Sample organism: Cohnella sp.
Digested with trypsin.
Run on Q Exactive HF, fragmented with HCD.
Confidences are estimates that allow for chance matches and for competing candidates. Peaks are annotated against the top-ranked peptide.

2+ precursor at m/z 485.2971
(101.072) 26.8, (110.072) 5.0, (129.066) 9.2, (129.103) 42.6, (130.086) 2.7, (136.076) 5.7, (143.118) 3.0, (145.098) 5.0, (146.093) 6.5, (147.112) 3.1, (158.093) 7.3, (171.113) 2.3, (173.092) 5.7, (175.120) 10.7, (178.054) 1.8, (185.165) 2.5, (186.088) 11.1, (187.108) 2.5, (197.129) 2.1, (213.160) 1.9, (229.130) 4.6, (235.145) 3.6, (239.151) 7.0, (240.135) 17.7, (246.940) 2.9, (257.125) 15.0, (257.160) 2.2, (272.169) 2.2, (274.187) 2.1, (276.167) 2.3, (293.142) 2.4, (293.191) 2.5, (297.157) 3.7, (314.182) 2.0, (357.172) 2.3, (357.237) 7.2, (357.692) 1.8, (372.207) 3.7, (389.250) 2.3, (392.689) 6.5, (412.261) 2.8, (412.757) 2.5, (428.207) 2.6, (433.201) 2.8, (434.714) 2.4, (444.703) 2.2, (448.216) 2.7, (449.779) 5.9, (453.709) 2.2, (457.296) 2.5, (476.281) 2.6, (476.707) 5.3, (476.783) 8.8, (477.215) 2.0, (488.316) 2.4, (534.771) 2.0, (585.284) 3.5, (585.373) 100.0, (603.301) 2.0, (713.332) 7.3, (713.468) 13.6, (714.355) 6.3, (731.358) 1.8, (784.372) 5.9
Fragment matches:
101.072  a2
129.066  b2
158.093  y1-NH3
175.120  y1
185.165  internal VI-CO
186.088  internal GQ
197.129  internal PV
213.160  internal VI
229.130  a3
257.125  b3
257.160  internal QK
276.167  y2
293.191  y5++
314.182  internal GQK
357.237  y6++
389.250  y3
412.261  y7-H2O++
412.757  y7-NH3++
449.779  y8++
476.783  prec-NH3++
488.316  y4
585.373  y5
713.468  y6
ID: AGQKPVITR - 0.99
Mass error: +3.0 ppm; Matched intensity: 55%; Bonds covered: 8 of 8; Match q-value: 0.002; Protein match: Large ribosomal subunit protein uL5 (rplE, A0ABT6T991); Precursor neutral mass: 968.580 Da